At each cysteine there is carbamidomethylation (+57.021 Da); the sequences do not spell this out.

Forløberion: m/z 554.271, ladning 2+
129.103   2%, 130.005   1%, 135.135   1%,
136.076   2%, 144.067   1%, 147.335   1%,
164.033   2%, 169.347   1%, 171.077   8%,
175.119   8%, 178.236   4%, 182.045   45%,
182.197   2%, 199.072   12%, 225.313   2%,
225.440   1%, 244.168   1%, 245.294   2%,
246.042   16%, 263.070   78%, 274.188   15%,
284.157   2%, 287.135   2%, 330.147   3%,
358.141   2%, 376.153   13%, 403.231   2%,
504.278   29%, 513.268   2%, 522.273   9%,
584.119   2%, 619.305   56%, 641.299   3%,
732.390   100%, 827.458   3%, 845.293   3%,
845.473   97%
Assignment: DM(ox)ILDTEVR - secure
Molecular formula: C45H78N12O18S
Backbone bonds with an ion: 7 of 8
Protein match: polyribonucleotide nucleotidyltransferase (LOC113504870, A0A7E5WSM3)
Taxon: Trichoplusia ni
Measured neutral mass: 1106.527 Da
Order not shown by the fragments: D1-M2
Peak assignments:
129.103   2% = none, 130.005   1% = none, 135.135   1% = none,
136.076   2% = none, 144.067   1% = none, 147.335   1% = none,
164.033   2% = none, 169.347   1% = none, 171.077   8% = none,
175.119   8% = y1, 178.236   4% = none, 182.045   45% = none,
182.197   2% = none, 199.072   12% = b2-CH4SO, 225.313   2% = none,
225.440   1% = none, 244.168   1% = none, 245.294   2% = none,
246.042   16% = none, 263.070   78% = b2, 274.188   15% = y2,
284.157   2% = none, 287.135   2% = none, 330.147   3% = none,
358.141   2% = b3-H2O, 376.153   13% = b3, 403.231   2% = y3,
504.278   29% = y4, 513.268   2% = none, 522.273   9% = p-CH4SO^2,
584.119   2% = none, 619.305   56% = y5, 641.299   3% = none,
732.390   100% = y6, 827.458   3% = y7-H2O, 845.293   3% = none,
845.473   97% = y7

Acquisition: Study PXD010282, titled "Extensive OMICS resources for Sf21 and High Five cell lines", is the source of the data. The study covers Spodoptera frugiperda and Trichoplusia ni. Sample details: strain: High Five; material: cells; extract: tryptic peptides, high pH reversed-phase prefractionated; method: MaxQuant Andromeda peak list, HCD FTMS. Digestion protease: trypsin. Fragment peaks have been charge-reduced to 1+ wherever their charge could be determined.